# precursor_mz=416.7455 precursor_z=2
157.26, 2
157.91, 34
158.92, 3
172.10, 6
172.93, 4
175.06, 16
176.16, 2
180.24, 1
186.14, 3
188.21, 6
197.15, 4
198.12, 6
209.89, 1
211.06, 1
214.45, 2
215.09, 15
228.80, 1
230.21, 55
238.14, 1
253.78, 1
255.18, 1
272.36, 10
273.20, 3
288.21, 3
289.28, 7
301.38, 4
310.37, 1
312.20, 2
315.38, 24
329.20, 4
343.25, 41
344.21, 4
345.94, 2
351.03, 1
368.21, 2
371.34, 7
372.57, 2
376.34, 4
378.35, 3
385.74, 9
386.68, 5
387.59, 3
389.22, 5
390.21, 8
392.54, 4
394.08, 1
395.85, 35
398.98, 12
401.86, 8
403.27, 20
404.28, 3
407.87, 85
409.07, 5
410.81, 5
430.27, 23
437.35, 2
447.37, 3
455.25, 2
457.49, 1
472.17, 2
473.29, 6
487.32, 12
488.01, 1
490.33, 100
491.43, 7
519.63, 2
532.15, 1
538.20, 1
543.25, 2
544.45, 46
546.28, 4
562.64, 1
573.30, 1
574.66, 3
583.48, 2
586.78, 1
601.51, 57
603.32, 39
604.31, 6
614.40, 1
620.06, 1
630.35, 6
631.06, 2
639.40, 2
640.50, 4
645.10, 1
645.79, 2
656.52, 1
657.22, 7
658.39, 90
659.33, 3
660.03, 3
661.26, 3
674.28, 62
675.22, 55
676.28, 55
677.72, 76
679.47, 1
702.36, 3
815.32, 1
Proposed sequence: [+229.1629]-LSGGGGR
Estimated confidence: 0.95
Modifications: a TMT 6/10/11-plex tag on the N-terminus | Precursor mass error: -0.1 ppm | Backbone bonds with an ion: 6 of 6 | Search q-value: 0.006 | Neutral mass: 831.476 Da | Residues whose order the peaks leave open: none
Assignments:
mz,ion
490.33,y6
658.39,b6
407.87,parent-18^2
601.51,b5
544.45,b4
343.25,b1
315.38,a1
430.27,b2
403.27,y5
175.06,y1
215.09,y2-17
487.32,b3
289.28,y3
491.43,y6+i
630.35,a6
473.29,y6-17
329.20,y4-17
404.28,y5+i
659.33,b6+i
472.17,y6-18

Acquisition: Species in the dataset: Homo sapiens and Mus musculus. Conditions of this sample: material: sorted blood reticulocytes; method: TMT multiplexed, SPS-MS3 with FAIMS; fraction: BPRP fraction 03. Proteolysis was carried out with trypsin. Fragment ions were generated by CID. Fragments were measured at unit resolution, so match them within 0.5 m/z.